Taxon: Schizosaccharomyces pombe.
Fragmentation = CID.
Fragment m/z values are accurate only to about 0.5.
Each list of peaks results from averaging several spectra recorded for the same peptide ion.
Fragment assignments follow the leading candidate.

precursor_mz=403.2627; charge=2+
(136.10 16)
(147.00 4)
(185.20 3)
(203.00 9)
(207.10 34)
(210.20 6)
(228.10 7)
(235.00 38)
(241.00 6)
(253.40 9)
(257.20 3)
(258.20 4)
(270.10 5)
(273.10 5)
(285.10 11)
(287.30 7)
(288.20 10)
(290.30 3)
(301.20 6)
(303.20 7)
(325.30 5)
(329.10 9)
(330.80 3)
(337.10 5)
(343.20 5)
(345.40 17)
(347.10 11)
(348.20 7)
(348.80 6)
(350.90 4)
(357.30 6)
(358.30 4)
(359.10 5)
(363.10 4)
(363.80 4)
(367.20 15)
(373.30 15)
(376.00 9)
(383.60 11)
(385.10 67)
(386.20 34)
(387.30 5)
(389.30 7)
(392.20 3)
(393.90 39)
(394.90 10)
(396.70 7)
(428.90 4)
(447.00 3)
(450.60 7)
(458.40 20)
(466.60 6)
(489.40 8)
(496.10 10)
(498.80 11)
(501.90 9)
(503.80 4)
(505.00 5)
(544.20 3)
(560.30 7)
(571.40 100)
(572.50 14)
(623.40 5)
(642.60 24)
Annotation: 345.40 [y3 +VVK], 458.40 [y4 +L], 571.40 [y5 +I], 642.60 [y6 +A], 235.00 [b2 +YA], 560.30 [b5 +ILV], 207.10 [a2], 393.90 [p-H2O++], 572.50 [y5 M+1]
Likeliest peptide: YAILVVK (confidence 99%)
Mods: none | Formula: C40H68N8O9 | Matched intensity: 39% | Protein match: Intermembrane lipid transfer protein vps1301 (vps1301, P87319) | Protein's organism: Schizosaccharomyces pombe | Order not fixed by the main ion series: V6-K7